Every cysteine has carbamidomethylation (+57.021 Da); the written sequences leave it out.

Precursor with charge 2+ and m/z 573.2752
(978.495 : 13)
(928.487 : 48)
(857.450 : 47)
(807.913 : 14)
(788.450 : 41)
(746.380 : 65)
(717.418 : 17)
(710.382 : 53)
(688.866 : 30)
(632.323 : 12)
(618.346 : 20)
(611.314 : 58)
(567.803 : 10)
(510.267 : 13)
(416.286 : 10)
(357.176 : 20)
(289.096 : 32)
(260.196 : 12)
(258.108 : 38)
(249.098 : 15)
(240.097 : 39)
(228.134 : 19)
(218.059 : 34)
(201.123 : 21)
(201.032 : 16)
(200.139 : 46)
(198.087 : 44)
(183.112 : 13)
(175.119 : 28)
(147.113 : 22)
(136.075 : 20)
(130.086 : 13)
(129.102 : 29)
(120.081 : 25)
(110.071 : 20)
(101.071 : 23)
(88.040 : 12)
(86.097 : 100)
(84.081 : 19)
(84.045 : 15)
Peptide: GCAFVTFSTR (99%)
PTMs: only the fixed ones
Formula: C50H76N14O15S
Bond coverage: 6 of 9
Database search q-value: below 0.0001
Taxon: Mus musculus
Neutral mass: 1144.536 Da
Peak annotations: y1 = 175.119, y4 = 510.267, y5 = 611.314, y6 = 710.382, y7 = 857.450, y8 = 928.487, b2 = 218.059, b3 = 289.096, immonium F = 120.081

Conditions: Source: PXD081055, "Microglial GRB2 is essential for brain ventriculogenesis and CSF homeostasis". Species of origin: Mus musculus. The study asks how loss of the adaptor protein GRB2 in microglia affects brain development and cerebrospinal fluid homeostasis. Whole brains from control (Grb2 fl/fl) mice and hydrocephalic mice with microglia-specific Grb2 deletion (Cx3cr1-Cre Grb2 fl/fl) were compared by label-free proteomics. Proteolytic enzyme: trypsin. These are HCD spectra acquired on Q Exactive Plus.